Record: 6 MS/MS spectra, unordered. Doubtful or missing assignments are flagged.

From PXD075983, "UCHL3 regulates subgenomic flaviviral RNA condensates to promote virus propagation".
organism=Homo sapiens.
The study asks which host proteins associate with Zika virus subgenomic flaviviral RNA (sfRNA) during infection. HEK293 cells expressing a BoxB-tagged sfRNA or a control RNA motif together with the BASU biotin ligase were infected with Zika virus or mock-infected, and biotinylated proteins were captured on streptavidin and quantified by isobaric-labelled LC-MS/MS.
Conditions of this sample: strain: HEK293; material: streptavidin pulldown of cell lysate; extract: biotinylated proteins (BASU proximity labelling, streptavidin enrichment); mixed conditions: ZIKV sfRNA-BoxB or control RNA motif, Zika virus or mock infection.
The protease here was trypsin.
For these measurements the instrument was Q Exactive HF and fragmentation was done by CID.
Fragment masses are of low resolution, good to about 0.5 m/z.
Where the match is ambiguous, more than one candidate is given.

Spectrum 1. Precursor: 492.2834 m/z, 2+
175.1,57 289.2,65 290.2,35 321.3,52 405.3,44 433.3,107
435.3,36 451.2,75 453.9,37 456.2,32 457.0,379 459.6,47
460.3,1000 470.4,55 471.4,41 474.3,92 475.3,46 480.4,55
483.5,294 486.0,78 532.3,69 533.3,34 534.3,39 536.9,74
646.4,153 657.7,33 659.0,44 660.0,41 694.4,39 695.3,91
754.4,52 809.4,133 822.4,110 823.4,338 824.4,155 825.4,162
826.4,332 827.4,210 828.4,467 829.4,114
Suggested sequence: unidentified
Measured neutral mass: 982.552 Da

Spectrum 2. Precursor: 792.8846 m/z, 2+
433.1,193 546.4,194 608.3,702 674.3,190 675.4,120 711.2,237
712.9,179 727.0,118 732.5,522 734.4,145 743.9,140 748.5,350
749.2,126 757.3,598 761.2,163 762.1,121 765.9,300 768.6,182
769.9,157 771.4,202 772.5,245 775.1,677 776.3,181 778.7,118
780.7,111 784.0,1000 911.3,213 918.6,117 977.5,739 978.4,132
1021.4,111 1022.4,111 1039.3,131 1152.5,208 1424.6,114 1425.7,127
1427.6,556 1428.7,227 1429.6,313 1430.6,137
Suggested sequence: (+304.21)-QIQSTDC(+57.02)SGER
Match confidence: fairly high
Modifications: a TMTpro tag on the N-terminus and carbamidomethylation on C7
Theoretical neutral mass: 1583.7534 Da
Explained intensity: 36%
Taxon: Homo sapiens
Measured neutral mass: 1583.755 Da
Order not shown by the fragments: S4-D6, C7-R11
Labelled peaks: p-H2O²⁺ at 784.0, b6 at 977.5, y5 at 608.3, y8 at 911.3, y10 at 1152.5, b2 at 546.4, b1 at 433.1, b3 at 674.3, b6 iso1 at 978.4, y9 at 1039.3, y9-H2O at 1021.4

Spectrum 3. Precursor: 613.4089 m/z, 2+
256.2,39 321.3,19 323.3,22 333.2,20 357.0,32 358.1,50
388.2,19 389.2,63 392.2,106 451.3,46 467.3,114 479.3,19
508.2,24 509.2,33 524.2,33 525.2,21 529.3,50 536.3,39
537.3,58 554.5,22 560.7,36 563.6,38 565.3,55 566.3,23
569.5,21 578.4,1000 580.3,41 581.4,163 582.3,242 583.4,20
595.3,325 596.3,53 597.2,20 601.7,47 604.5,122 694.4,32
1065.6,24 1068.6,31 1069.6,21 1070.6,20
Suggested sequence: no confident match
Measured neutral mass: 1224.803 Da

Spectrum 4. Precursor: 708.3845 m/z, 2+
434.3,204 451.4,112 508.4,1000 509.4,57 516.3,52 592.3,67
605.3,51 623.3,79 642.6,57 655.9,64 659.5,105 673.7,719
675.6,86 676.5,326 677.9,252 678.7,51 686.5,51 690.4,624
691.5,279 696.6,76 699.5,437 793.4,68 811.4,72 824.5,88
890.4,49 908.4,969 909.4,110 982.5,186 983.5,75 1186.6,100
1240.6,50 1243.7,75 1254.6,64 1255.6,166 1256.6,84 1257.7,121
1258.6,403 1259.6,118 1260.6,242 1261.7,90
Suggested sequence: no confident match
Measured neutral mass: 1414.754 Da

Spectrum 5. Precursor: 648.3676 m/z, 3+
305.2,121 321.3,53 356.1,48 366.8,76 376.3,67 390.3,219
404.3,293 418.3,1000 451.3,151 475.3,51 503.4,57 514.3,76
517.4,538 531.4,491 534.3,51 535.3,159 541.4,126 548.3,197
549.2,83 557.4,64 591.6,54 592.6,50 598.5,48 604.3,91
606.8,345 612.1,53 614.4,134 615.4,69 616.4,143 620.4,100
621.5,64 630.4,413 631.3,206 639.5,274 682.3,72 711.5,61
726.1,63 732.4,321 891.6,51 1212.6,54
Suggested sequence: no peptide assigned
Measured neutral mass: 1942.081 Da

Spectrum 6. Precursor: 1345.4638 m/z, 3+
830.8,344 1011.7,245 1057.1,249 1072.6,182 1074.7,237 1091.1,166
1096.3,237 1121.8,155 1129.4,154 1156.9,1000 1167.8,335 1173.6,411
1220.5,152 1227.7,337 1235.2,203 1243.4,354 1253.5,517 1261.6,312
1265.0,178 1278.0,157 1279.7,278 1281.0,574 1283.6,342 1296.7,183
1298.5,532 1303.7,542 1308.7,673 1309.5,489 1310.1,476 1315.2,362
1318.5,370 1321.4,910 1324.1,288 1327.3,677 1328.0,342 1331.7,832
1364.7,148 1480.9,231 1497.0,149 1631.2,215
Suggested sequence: not identified
Measured neutral mass: 4033.370 Da